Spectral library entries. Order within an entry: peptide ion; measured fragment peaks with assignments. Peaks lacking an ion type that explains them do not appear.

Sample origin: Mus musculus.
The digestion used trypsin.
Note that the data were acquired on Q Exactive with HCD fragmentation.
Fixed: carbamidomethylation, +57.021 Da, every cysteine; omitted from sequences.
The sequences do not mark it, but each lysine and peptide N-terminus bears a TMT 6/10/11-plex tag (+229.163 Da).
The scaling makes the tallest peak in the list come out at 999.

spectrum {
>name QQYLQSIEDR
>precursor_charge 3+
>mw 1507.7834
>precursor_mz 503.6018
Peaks
101.07 = 128 <imm Q>
102.06 = 29 <imm E>
112.09 = 46 <imm R-NH3>
136.08 = 999 <imm Y>
158.09 = 105 <y1-NH3>
173.13 = 110 <SI-CO internal>
175.12 = 509 <y1>
198.09 = 41 <QS-H2O internal>
201.12 = 40 <SI internal>
216.10 = 26 <QS internal>
230.17 = 139 <cleaved tag>
242.15 = 25 <LQ internal>
243.13 = 16 <IE internal>
245.08 = 14 <ED internal>
273.12 = 65 <y2-NH3>
290.15 = 274 <y2>
311.17 = 15 <LQS-H2O internal>
329.18 = 17 <LQS internal>
330.23 = 72 <a1>
358.23 = 325 <b1>
365.18 = 34 <y6-H2O^2>
401.18 = 21 <y3-H2O>
402.16 = 31 <y3-NH3>
419.19 = 120 <y3>
458.29 = 118 <a2>
486.29 = 937 <b2>
532.27 = 77 <y4>
619.30 = 262 <y5>
621.35 = 195 <a3>
632.32 = 19 <b3-NH3>
649.35 = 448 <b3>
729.35 = 78 <y6-H2O>
730.34 = 128 <y6-NH3>
734.44 = 26 <a4>
747.36 = 144 <y6>
762.43 = 84 <b4>
860.45 = 39 <y7>
}
Reliability: high

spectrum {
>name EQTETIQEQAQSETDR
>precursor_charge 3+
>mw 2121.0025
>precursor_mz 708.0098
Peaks
101.07 = 257 <imm Q>
102.06 = 200 <imm E>
112.09 = 133 <imm R-NH3>
158.09 = 151 <y1-NH3>
175.12 = 999 <y1>
230.17 = 388 <cleaved tag>
290.15 = 96 <y2>
359.21 = 124 <b1>
391.19 = 98 <y3>
487.27 = 209 <b2>
520.23 = 105 <y4>
588.32 = 213 <b3>
607.27 = 276 <y5>
717.36 = 511 <b4>
735.32 = 190 <y6>
790.41 = 106 <a5>
800.40 = 356 <b5-H2O>
806.36 = 262 <y7>
818.41 = 595 <b5>
931.49 = 209 <b6>
934.42 = 166 <y8>
1059.55 = 95 <b7>
1063.46 = 159 <y9>
1191.51 = 105 <y10>
}
Reliability: high

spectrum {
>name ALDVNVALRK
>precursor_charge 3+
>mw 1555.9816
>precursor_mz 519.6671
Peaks
112.09 = 47 <imm R-NH3>
230.17 = 999 <cleaved tag>
273.21 = 104 <a1>
301.21 = 200 <b1>
376.27 = 476 <y1>
408.29 = 37 <y5^2>
414.29 = 84 <b2>
465.31 = 36 <y6^2>
514.84 = 510 <y7^2>
529.32 = 612 <b3>
572.36 = 74 <y8^2>
591.36 = 46 <b9^2>
628.38 = 202 <b4>
628.43 = 188 <y3-NH3>
628.90 = 128 <y9^2>
699.47 = 258 <y4-NH3>
714.43 = 45 <a5>
716.50 = 44 <y4>
742.43 = 453 <b5>
798.54 = 49 <y5-NH3>
841.49 = 75 <b6>
912.53 = 47 <b7>
929.61 = 46 <y6>
1028.68 = 31 <y7>
1143.70 = 39 <y8>
}
Reliability: high

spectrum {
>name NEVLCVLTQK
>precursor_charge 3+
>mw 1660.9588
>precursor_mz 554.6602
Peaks
102.06 = 22 <imm E>
133.04 = 141 <imm C(cam)>
230.17 = 999 <cleaved tag>
344.21 = 25 <b1>
376.27 = 505 <y1>
473.25 = 139 <b2>
487.31 = 47 <y2-NH3>
504.33 = 91 <y2>
544.33 = 25 <a3>
572.32 = 191 <b3>
605.38 = 170 <y3>
685.41 = 147 <b4>
718.46 = 47 <y4>
817.44 = 44 <a5>
845.43 = 234 <b5>
944.51 = 31 <b6>
977.57 = 25 <y6>
}
Reliability: high